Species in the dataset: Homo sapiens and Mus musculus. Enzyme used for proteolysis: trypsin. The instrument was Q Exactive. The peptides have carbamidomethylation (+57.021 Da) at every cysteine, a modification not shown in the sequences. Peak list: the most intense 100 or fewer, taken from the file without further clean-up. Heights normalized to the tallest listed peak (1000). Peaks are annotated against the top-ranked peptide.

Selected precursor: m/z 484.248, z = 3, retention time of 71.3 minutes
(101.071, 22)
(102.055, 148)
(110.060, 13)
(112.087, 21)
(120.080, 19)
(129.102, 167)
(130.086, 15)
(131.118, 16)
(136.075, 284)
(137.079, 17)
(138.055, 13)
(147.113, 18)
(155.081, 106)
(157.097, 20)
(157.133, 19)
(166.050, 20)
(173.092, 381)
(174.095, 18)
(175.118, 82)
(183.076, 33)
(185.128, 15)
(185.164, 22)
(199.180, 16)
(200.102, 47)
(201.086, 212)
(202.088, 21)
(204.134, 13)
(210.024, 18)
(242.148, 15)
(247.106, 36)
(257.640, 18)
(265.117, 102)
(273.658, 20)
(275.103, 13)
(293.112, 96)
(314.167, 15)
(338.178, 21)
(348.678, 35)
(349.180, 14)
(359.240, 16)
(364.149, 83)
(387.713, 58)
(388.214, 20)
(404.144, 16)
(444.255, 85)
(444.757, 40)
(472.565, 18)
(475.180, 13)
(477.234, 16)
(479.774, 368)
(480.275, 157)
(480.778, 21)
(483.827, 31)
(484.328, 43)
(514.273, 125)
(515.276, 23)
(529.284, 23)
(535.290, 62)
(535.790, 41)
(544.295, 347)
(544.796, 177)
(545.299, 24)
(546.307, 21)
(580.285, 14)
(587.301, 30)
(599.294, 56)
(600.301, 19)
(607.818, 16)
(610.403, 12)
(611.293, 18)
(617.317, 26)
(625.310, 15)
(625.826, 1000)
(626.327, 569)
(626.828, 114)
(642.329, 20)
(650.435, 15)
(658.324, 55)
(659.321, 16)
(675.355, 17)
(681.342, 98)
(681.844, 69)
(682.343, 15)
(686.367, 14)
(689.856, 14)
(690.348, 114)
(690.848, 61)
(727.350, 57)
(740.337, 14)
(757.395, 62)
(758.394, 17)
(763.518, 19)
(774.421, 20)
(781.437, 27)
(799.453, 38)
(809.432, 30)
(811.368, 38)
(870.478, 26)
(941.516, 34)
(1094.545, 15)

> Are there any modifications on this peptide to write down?
Yes. Mods: deamidation on Q2.

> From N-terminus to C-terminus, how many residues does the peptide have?
Length: 12 residues.

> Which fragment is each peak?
[(175.118, "y1"), (273.658, "y4++"), (675.355, "y5"), (338.178, "y5++"), (774.421, "y6"), (387.713, "y6++"), (444.255, "y7++"), (479.774, "y8++"), (544.295, "y9++"), (625.826, "y10++"), (690.348, "y11++"), (201.086, "b2"), (364.149, "b3"), (529.284, "y4-NH3"), (658.324, "y5-NH3"), (757.395, "y6-NH3"), (870.478, "y7-NH3"), (941.516, "y8-NH3"), (535.290, "y9-H2O++"), (617.317, "y10-NH3++"), (681.342, "y11-H2O++"), (183.076, "b2-H2O"), (475.180, "b4-H2O"), (173.092, "a2"), (157.133, "internal AL-CO"), (185.128, "internal AL"), (265.117, "internal Q[Deamidated]Y-CO"), (293.112, "internal Q[Deamidated]Y"), (477.234, "internal YEAL"), (102.055, "imm E"), (112.087, "imm R-NH3"), (136.075, "imm Y"), (137.079, "imm Y isotope"), (174.095, "a2 isotope"), (202.088, "b2 isotope"), (388.214, "y6++ isotope"), (444.757, "y7++ isotope"), (480.275, "y8++ isotope"), (480.778, "y8++ 2nd isotope"), (535.790, "y9-H2O++ isotope"), (544.796, "y9++ isotope"), (545.299, "y9++ 2nd isotope"), (626.327, "y10++ isotope"), (626.828, "y10++ 2nd isotope"), (681.844, "y11-H2O++ isotope"), (682.343, "y11-H2O++ 2nd isotope"), (690.848, "y11++ isotope"), (758.394, "y6-NH3 isotope")]

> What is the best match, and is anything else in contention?
AQ[Deamidated]YEALVETNRR
Posterior probability: 0.99
Alternatives: none found

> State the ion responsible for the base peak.
The ion observed at m/z 625.826 is y10++. It represents the last 10 residues (YEALVETNRR), charge 2+.

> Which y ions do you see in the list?
y1, y4, y5, y6, y7, y8, y9, y10 and y11.

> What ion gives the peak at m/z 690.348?
Peak at m/z 690.348, assigned y11++: the last 11 residues (QYEALVETNRR), charge 2+.